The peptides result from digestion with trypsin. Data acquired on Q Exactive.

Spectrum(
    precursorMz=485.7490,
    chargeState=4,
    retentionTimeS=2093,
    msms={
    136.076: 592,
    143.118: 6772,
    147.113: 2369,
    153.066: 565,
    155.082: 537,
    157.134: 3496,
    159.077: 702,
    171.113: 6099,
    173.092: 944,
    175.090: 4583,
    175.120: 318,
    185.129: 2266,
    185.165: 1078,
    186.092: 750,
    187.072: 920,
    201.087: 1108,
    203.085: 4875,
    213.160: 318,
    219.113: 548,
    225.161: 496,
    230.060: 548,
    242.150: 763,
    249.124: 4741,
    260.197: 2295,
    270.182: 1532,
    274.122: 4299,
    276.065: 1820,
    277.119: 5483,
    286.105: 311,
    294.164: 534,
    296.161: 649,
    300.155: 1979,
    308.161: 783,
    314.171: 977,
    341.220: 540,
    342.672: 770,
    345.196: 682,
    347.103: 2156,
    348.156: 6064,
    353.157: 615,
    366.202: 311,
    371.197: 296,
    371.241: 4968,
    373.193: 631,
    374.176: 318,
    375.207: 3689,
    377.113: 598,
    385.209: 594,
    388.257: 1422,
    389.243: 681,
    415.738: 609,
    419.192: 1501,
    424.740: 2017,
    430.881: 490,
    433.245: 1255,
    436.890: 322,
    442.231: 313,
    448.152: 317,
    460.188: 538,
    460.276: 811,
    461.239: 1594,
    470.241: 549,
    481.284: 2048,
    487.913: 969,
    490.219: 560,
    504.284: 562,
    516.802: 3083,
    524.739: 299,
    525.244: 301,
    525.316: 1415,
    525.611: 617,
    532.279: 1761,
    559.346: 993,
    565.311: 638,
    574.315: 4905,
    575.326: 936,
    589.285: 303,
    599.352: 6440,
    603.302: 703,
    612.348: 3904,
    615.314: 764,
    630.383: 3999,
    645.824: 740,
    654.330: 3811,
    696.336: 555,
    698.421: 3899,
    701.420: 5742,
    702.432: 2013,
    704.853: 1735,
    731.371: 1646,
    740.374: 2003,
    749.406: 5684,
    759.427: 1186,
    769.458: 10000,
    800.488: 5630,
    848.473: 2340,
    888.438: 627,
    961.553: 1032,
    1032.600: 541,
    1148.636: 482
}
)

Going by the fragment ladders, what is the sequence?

From precursor m/z 485.7490 and charge 4+, the neutral mass comes to 1938.967 Da.

y ions, from the C-terminus, starting at water plus a proton (19.018):
y1 147.113: +128.095 = K
y2 260.197: +113.084 = L/I
y? 388.257: +128.060 = maybe Q, or A + G; order not shown
y? 525.316: +137.059 = H
y? 612.348: +87.032 = S
y? 749.406: +137.058 = H
y? 848.473: +99.067 = V
y? 961.553: +113.080 = L/I
y? 1032.600: +71.047 = A
How far from the last y ion to MH+? 907.37 = an open gap

b-ion ladder, read starting at the N-terminus, from a single proton (1.007):
b2 277.119: +276.112 = maybe E + F; order not shown
b3 348.156: +71.037 = A
b4 461.239: +113.083 = L/I
b5 532.279: +71.040 = A

Between the cleavages of b 532.279 and y 1032.600, by the precursor mass: 376.10 = an open gap

Together the steps give <gap 276.112>ALA<gap 376.10>ALVHSH<gap 128.060>LK, with each open stretch written as its mass. Leu and Ile weigh the same, so both are written L.

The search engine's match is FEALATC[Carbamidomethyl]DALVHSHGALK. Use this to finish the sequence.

276.112 Da is FE, whose residues add up to 276.111.
376.10 Da is TC[Carbamidomethyl]D, whose residues add up to 376.105.
128.060 Da is GA, whose residues add up to 128.059.
Total: 1938.962 Da calculated, 1938.967 Da from the precursor.

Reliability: secure, 99%
Ions assigned:
mz,ion
147.11,y1
155.08,int. AT-H2O
157.13,int. AL-CO
159.08,int. DA-CO
173.09,int. AT
185.13,int. AL
185.17,int. LV-CO
187.07,int. DA
201.09,int. EA
213.16,int. LV
242.15,int. GAL
249.12,a2
260.20,y2
276.07,int. C[Carbamidomethyl]D
277.12,b2
296.16,int. EAL-H2O
300.16,int. DAL
314.17,int. EAL
347.10,int. C[Carbamidomethyl]DA
348.16,b3
353.16,int. SHGA
366.20,y7-H2O^2+
375.21,y7^2+
377.11,int. TC[Carbamidomethyl]D
385.21,int. EALA
388.26,y4
415.74,y8-H2O^2+
424.74,y8^2+
433.25,a4
448.15,int. ATC[Carbamidomethyl]D
460.19,int. C[Carbamidomethyl]DAL
461.24,b4
470.24,y13^3+
481.28,y9^2+
504.28,a5
516.80,y10^2+
525.32,y5
532.28,b5
565.31,y11-H2O^2+
574.32,y11^2+
612.35,y6
615.31,b6-H2O
645.82,y12-NH3^2+
654.33,y12^2+
696.34,y13-NH3^2+
704.85,y13^2+
740.37,y14^2+
749.41,y7
848.47,y8
888.44,b17-H2O^2+
961.55,y9
1032.60,y10
Probable second peptide in the scan: AVVAAVAELK/2 at m/z 485.80, with b2 171.11, b3 270.18, b4 341.22, y3 389.24, y4 460.28, y5 559.35, y6 630.38, y7 701.42, y8 800.49